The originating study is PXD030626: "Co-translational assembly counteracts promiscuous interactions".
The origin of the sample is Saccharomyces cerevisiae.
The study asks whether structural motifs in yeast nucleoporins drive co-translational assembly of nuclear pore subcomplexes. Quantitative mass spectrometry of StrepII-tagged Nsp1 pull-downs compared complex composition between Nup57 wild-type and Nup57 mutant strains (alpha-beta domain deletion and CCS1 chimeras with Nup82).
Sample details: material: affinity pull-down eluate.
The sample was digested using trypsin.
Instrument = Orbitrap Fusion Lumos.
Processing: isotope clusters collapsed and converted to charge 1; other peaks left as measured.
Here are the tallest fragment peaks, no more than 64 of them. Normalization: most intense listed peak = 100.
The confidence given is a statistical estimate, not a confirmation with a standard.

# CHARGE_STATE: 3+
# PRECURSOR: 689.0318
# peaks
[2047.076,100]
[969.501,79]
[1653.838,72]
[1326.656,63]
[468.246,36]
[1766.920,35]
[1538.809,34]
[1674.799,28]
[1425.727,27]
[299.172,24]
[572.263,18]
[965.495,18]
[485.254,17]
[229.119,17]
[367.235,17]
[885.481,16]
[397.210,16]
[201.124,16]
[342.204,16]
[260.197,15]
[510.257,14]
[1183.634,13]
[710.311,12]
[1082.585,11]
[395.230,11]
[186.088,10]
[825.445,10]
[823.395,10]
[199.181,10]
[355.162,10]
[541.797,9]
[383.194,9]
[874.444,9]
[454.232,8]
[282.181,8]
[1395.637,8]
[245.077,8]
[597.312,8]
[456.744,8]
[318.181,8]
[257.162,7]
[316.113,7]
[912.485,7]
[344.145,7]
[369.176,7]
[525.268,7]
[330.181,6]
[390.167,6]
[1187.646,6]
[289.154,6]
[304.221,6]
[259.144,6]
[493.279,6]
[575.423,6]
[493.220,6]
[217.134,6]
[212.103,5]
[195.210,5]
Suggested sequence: QGLIDLVDEIGSHDAEILK [99%]
Precursor error: -0.2 ppm
Matched intensity: 59%
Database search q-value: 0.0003
Source protein: Pre-rRNA-processing protein IPI1 (IPI1, P38803)
Protein positions: 110-128
Order taken from the database: Q1-G2, D8-E9, H13-I17, L18-K19
Assignments: 186.088: b2, 201.124: int(ID-28), 229.119: int(ID), 245.077: int(DE), 260.197: y2, 299.172: b3, 316.113: int(DAE), 342.204: int(LID), 344.145: int(VDE), 395.230: b4-17, 456.744: y8(2+), 485.254: y9(2+), 510.257: b5-17, 541.797: y10(2+), 597.312: y11-18(2+), 825.445: y7, 912.485: y8, 965.495: b9-18, 969.501: y9, 1082.585: y10, 1326.656: y12, 1425.727: y13, 1538.809: y14, 1653.838: y15, 1674.799: b16-18, 1766.920: y16